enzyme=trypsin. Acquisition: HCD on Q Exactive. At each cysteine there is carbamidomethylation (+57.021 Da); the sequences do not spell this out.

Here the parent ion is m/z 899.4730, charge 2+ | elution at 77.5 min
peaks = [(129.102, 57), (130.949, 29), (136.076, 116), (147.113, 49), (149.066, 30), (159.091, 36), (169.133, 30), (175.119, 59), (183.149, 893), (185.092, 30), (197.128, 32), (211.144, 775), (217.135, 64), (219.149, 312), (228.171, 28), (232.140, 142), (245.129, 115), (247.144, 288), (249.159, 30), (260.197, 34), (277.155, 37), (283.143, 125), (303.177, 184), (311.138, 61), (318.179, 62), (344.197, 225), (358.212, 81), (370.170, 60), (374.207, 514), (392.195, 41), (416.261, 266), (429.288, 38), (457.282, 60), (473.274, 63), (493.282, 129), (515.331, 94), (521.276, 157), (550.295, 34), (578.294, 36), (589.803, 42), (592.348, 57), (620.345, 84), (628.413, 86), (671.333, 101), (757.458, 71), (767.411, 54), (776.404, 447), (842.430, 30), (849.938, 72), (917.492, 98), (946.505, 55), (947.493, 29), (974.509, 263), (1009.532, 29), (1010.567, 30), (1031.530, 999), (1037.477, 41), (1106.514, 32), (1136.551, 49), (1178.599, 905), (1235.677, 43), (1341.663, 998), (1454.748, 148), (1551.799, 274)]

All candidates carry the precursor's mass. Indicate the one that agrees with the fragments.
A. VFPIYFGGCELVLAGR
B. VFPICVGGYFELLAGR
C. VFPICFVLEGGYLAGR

A, namely VFPIYFGGCELVLAGR.

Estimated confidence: 99%
Interpreted peaks:
ion	m/z
y10	1031.530
y12	1341.663
y11	1178.599
internal PI-CO	183.149
internal PI	211.144
internal PIY	374.207
y14 2+	776.404
a2	219.149
b2	247.144
y14	1551.799
y4	416.261
y9	974.509
b3	344.197
y3	303.177
internal FPIY	521.276
y13	1454.748
y2	232.140
internal YF-CO	283.143
Y immonium	136.076
internal FP	245.129
y12 2+	671.333
y8	917.492
y5	515.331
y6	628.413
b5	620.345
internal FPI	358.212
y15 2+	849.938
y7	757.458
internal FP-CO	217.135
internal YF	311.138
b4	457.282
y1	175.119
a5	592.348
b6	767.411
y11 2+	589.803
a4	429.288
internal IY	277.155
internal PIYFG	578.294
internal IY-CO	249.159